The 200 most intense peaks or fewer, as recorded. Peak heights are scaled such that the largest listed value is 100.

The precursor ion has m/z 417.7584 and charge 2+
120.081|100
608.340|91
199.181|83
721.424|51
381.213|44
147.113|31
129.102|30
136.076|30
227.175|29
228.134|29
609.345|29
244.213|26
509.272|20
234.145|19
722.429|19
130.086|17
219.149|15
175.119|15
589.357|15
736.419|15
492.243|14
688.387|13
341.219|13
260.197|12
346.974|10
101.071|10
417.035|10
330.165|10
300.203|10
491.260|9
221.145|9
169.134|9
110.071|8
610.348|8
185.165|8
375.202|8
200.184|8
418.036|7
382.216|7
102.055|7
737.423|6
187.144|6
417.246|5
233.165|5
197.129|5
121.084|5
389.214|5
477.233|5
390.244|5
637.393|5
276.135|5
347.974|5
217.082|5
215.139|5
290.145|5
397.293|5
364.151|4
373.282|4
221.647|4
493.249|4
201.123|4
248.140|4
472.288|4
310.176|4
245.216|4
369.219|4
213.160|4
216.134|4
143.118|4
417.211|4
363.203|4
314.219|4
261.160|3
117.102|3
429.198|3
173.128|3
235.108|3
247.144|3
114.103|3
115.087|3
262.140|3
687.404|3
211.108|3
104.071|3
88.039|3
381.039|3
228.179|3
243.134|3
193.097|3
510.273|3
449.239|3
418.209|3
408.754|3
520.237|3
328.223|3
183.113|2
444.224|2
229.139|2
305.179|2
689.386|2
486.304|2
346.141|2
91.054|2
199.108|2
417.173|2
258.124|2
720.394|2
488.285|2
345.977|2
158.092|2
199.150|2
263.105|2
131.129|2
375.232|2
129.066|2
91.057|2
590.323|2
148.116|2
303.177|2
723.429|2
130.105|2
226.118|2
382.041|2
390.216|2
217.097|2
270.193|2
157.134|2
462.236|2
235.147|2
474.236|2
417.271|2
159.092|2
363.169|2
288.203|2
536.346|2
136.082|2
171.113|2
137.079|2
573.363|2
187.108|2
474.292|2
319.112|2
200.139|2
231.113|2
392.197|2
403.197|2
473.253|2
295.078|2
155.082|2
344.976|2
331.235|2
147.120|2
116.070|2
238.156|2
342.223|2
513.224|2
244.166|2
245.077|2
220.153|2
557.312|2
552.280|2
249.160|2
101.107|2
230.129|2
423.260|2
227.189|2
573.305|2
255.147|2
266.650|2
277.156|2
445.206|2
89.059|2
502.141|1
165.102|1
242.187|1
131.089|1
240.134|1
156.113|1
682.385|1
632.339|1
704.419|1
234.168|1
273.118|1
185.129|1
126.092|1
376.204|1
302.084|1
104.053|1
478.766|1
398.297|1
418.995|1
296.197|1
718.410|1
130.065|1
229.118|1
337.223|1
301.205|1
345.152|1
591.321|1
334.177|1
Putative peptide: ILVQFSK (99%)
Elemental formula: C40H67N9O10; Theoretical neutral mass: 833.5011 Da; Matched intensity: 57%; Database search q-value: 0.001; Source protein: Acetyl-CoA synthetase, putative (EHI_178960, C4LUV9); Position in protein: 656-662; Neutral mass: 833.502 Da; Stretches of unproven order: none
Assignments: 101.071 imm. Q, 101.107 imm. K, 120.081 imm. F, 121.084 imm. F isotope, 129.102 y1-H2O+, 130.086 y1-NH3+, 130.105 y1-H2O+ isotope, 131.089 y1-NH3+ isotope, 147.113 y1+, 148.116 y1+ isotope, 185.165 int(LV-CO), 199.181 a2+, 200.139 int(VQ-CO), 200.184 a2+ isotope, 213.160 int(LV), 216.134 y2-H2O+, 217.097 int(FS-H2O), 227.175 b2+, 228.134 int(VQ), 228.179 b2+ isotope, 229.139 int(VQ) isotope, 234.145 y2+, 235.108 int(FS), 235.147 y2+ isotope, 248.140 int(QF-CO), 276.135 int(QF), 341.219 int(LVQ), 342.223 int(LVQ) isotope, 363.169 int(QFS), 363.203 y3-H2O+, 375.202 int(VQF), 376.204 int(VQF) isotope, 381.213 y3+, 382.216 y3+ isotope, 408.754 prec-H2O++, 462.236 int(VQFS), 488.285 int(LVQF), 491.260 y4-H2O+, 492.243 y4-NH3+, 493.249 y4-NH3+ isotope, 509.272 y4+, 510.273 y4+ isotope, 608.340 y5+, 609.345 y5+ isotope, 610.348 y5+ 2nd isotope, 721.424 y6+, 722.429 y6+ isotope, 723.429 y6+ 2nd isotope

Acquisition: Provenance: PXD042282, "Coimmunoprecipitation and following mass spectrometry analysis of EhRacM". Organism of origin: Entamoeba histolytica HM-1:IMSS. Sample conditions: strain: HM-1:IMSS; material: trophozoites; genotype: empty vector (pEhEx-HA mock); treatment: DSP crosslinking; medium: BIS medium; extract: anti-HA co-immunoprecipitation eluate. Proteins were subjected to digestion with trypsin. MS instrument: Orbitrap Fusion Lumos.